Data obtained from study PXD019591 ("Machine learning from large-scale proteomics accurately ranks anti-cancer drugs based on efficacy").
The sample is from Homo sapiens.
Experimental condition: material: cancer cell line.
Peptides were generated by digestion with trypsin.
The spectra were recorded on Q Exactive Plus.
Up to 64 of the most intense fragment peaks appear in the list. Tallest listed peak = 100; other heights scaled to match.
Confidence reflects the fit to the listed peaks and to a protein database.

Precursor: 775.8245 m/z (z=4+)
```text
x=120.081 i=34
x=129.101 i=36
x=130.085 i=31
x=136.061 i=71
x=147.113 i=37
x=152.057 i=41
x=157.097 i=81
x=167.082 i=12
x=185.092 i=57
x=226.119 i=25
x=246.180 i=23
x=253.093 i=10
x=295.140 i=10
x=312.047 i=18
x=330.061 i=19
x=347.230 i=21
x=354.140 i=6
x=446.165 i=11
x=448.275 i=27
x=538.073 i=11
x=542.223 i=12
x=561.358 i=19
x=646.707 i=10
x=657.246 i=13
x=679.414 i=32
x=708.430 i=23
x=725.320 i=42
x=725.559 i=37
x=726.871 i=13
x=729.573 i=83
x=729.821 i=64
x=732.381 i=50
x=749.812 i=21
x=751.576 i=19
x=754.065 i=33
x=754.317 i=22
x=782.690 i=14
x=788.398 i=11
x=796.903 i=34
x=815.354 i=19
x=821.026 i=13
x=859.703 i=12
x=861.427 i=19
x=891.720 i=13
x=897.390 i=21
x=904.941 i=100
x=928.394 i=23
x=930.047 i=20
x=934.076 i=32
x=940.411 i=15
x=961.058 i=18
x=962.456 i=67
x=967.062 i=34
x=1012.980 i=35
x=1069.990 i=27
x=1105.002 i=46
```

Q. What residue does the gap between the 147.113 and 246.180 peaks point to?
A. Gap: 99.067 | Match: valine (V) | Residue mass: 99.068

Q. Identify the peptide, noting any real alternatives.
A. SPQNDDHS[Phospho]DTDSEENRDNQQFLTTVK
Conf.: 0.90

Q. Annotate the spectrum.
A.
y15^2	904.941
a2	157.097
y16^2	962.456
b2	185.092
y12^2	732.381
y19-H3PO4^2	1105.002
y1	147.113
y1-H2O	129.101
y17^2	1012.980
Imm-F	120.081
y13^2	796.903
y25^4	754.065
y1-NH3	130.085
y4	448.275
int. PQ	226.119
y6	708.430
y2	246.180
y25^4 13C	754.317
y3	347.230
y23^3	930.047
y14^2	861.427
y20^3	815.354
y5	561.358
b6	657.246
b5	542.223
b2-H2O	167.082
y13-NH3^2	788.398
b3-H2O	295.140
b11^2	646.707
int. DH	253.093